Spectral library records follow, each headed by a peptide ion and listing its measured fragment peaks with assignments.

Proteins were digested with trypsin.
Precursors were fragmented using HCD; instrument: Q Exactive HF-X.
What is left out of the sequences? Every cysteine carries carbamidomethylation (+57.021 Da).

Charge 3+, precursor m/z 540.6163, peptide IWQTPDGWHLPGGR
    101.073 ... 64 immonium Q
    104.055 ... 207
    110.073 ... 71 immonium H
    120.083 ... 187
    129.104 ... 141
    130.088 ... 108
    132.083 ... 51
    136.078 ... 205
    141.104 ... 364
    147.115 ... 166
    155.120 ... 57
    159.094 ... 159 immonium W
    170.063 ... 70
    175.121 ... 85 y1
    183.116 ... 62
    185.167 ... 300
    187.090 ... 78
    199.183 ... 999
    200.142 ... 312
    204.137 ... 96
    213.163 ... 122
    214.157 ... 72
    227.179 ... 317
    249.163 ... 112
    260.200 ... 50
    272.179 ... 192 a2
    277.158 ... 78
    300.176 ... 127 b2
    317.223 ... 134
    329.164 ... 53
    372.182 ... 53
    386.220 ... 418 y4
    428.241 ... 68
    440.239 ... 91 y8^2
    446.268 ... 58
    481.321 ... 50
    499.306 ... 114 y5
    506.265 ... 68
    523.343 ... 63
    524.327 ... 85
    535.248 ... 92
    536.248 ... 111
    537.259 ... 65
    546.280 ... 234 y10^2
    575.312 ... 87
    576.315 ... 110
    596.804 ... 142 y11^2
    607.313 ... 52
    636.369 ... 127 y6
    651.828 ... 73 y12-H2O^2
    652.324 ... 163 y12-NH3^2
    688.402 ... 77
    689.400 ... 154
    696.334 ... 65
    720.400 ... 72
    840.504 ... 83
    851.463 ... 187
    852.465 ... 680
    867.440 ... 74
    868.400 ... 214
    879.473 ... 50 y8
    965.551 ... 80
    966.555 ... 104
    1091.554 ... 128 y10
Est. probability: 0.99